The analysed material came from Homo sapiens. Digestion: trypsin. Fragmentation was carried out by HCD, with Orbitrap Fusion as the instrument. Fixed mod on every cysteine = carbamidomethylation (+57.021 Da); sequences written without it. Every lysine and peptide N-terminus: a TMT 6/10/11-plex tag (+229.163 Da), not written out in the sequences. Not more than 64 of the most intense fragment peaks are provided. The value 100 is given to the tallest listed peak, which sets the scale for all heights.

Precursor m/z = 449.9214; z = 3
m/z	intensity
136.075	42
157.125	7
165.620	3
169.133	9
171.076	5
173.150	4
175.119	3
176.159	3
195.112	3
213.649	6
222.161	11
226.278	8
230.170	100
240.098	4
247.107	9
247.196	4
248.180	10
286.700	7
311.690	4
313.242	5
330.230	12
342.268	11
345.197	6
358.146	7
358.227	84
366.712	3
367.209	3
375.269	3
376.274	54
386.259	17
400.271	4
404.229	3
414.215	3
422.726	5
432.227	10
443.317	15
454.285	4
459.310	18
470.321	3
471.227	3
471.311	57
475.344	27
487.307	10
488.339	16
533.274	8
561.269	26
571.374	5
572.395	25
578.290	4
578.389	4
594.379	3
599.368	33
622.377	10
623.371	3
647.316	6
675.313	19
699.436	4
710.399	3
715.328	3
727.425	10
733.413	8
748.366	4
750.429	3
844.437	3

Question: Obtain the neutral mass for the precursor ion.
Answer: 1346.742 Da, from (m/z − 1.00728) × 3.

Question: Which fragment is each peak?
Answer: {"y1 +K": 376.274, "y2 +V": 475.344, "y3 +P": 572.395, "y3²⁺": 286.700, "b1 +D": 345.197, "b2 +S": 432.227, "b3 +E": 561.269, "b4 +N": 675.313, "b2-H2O": 414.215, "a2": 404.229, "a3": 533.274, "a4": 647.316, "intact tag": 230.170}

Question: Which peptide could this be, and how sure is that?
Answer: DSENTPVK
How sure: 0.99

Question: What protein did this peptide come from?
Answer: SWI/SNF complex subunit SMARCC1 (SMARCC1, Q92922), residues 394 to 401.

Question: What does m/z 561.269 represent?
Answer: What appears at m/z 561.269 is b3, namely the first 3 residues (DSE), charge 1+.

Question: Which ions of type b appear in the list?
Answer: b1, b2, b3 and b4.